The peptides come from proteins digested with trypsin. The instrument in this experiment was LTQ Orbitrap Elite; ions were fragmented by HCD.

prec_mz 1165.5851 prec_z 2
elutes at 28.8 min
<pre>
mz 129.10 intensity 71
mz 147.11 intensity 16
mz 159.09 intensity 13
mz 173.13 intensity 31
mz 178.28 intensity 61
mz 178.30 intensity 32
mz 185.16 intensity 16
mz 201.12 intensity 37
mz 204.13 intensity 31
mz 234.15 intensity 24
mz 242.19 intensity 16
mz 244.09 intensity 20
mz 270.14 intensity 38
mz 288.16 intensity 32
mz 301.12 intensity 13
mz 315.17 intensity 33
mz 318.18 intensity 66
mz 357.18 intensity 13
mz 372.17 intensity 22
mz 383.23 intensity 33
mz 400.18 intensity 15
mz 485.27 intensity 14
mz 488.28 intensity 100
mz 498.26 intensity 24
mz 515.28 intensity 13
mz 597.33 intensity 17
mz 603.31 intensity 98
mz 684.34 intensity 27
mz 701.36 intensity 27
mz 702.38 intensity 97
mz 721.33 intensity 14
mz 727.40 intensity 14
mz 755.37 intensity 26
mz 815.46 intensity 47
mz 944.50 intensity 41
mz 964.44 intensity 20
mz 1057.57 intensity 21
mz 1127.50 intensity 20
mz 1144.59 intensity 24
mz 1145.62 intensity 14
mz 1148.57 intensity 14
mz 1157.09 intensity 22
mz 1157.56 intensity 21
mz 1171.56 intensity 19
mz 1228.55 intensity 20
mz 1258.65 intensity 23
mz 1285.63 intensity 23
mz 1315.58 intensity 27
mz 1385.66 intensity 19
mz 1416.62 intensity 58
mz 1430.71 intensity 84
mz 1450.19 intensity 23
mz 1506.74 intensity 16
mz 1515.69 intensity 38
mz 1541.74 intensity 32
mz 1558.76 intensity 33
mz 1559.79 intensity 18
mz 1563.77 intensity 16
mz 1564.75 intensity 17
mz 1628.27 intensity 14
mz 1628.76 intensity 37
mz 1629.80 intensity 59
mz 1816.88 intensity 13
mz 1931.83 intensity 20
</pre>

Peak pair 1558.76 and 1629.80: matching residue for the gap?
Measured gap 71.04 versus residue mass 71.04: a match to alanine (A).

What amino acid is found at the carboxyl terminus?
Lysine, written K.

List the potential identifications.
SLSLNWAQGDNSLEIVDGLNGK
Confidence: 99%

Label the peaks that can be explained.
147.11  y1
204.13  y2
318.18  y3
488.28  y5
603.31  y6
702.38  y7
815.46  y8
944.50  y9
1057.57  y10
1258.65  y12
1430.71  y14
1558.76  y15
1629.80  y16
201.12  b2
288.16  b3
515.28  b5
701.36  b6
1515.69  b14
129.10  y1-H2O
1541.74  y15-NH3
270.14  b3-H2O
383.23  b4-H2O
498.26  b5-NH3
684.34  b6-NH3
755.37  b7-NH3
173.13  a2
1157.09  p-NH3 2+
315.17  int(SLN)
372.17  int(NWA)
400.18  int(DGLN)
159.09  W immonium

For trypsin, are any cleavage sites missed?
There are none.